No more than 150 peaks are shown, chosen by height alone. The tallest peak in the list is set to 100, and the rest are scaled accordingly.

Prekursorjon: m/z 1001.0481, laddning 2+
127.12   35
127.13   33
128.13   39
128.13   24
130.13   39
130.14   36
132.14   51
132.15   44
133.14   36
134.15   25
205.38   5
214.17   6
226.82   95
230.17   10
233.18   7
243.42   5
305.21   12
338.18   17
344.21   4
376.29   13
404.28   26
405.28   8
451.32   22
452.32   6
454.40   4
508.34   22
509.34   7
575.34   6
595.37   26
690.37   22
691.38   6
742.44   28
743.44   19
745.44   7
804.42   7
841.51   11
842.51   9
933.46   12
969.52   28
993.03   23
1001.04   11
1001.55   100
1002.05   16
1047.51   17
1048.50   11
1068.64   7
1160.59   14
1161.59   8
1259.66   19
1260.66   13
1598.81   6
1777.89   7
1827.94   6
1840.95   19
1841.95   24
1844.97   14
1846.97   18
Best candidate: (+304.21)-VGNDNENLVFSGK(+304.21), probability 99%
Modifications: a TMTpro tag on the N-terminus and a TMTpro tag on K13 | Calculated mass: 2000.0824 Da | Intensity explained: 63% | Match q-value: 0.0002 | Protein: DUF3108 domain-containing protein (Bd1501, Q6MMX2) | Position in protein: 296-308 | Measured neutral mass: 2000.082 Da | Residues the ladder does not order: G2-N3
Fragment assignments: reporter at 127.12, reporter at 127.13, reporter at 128.13, reporter at 128.13, reporter at 130.13, reporter at 130.14, reporter at 132.14, reporter at 132.15, reporter at 133.14, reporter at 134.15, whole tag at 305.21, a1 at 376.29, b1 at 404.28, b1 isotope at 405.28, y1 at 451.32, y1 isotope at 452.32, y2 at 508.34, y2 isotope at 509.34, b3 at 575.34, y3 at 595.37, b4 at 690.37, b4 isotope at 691.38, y4 at 742.44, y4 isotope at 743.44, b5 at 804.42, y5 at 841.51, y5 isotope at 842.51, b6 at 933.46, p++ at 1001.04, b7 at 1047.51, b7 isotope at 1048.50, y7 at 1068.64, b8 at 1160.59, b8 isotope at 1161.59, b9 at 1259.66, b9 isotope at 1260.66

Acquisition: organism=Bdellovibrio bacteriovorus HD100. Experimental condition: strain: HD100 and K-12 MG1655; material: cell pellet; genotype: wild type; medium: Ca/HEPES buffer. Digestion enzyme: trypsin. The data come from Orbitrap Fusion Lumos.